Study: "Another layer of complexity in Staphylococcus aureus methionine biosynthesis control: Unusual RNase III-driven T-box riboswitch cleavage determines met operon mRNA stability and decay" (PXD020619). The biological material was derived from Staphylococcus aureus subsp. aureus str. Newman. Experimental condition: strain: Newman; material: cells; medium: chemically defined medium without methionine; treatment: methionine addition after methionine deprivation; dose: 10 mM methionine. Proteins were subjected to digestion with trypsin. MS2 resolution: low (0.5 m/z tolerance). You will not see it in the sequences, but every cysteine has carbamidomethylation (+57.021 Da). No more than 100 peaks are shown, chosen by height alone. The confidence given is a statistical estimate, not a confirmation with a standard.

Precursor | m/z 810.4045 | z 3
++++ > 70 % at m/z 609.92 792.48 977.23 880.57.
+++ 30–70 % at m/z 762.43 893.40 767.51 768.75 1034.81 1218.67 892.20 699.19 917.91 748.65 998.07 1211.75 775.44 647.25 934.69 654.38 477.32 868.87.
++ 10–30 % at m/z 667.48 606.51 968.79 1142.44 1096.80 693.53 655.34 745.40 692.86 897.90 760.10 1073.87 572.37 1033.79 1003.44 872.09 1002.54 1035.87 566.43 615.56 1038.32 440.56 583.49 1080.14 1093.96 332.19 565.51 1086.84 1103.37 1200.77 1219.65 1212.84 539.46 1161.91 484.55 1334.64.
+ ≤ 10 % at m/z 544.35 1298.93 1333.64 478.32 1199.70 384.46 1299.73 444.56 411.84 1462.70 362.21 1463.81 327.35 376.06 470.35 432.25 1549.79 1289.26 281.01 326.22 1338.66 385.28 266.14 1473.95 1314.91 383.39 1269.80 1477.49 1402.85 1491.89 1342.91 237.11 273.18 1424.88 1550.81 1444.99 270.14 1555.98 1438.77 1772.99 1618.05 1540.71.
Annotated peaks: y3 at 362.21; y4 at 477.32; y6 at 647.25; y7 at 762.43; y8 at 893.40; y11 at 1218.67; y11²⁺ at 609.92; y12 at 1333.64; y12²⁺ at 667.48; y13 at 1462.70; y14 at 1549.79; y14²⁺ at 775.44; b5 at 470.35; b6 at 583.49; b7 at 654.38; b8 at 767.51; b8²⁺ at 384.46; b9 at 880.57; b10²⁺ at 484.55; b11 at 1096.80; b12 at 1211.75; b12²⁺ at 606.51; b17²⁺ at 892.20; b19²⁺ at 977.23; b20²⁺ at 1034.81; b22²⁺ at 1142.44; y5-H2O at 572.37; y7-NH3 at 745.40; b6-NH3 at 566.43; b15-H2O²⁺ at 760.10; y4+i at 478.32; b12+i at 1212.84; y11+i at 1219.65; y13+i at 1463.81; y14+i at 1550.81
Plausible peptides: {"RGAANLALISEDPDLMDGIDSQK": "high"}
Modifications: none
Chemical formula: C101H169N29O38S
Intensity explained: 52%
Bond coverage: 14 of 22
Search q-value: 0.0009
Species: Staphylococcus aureus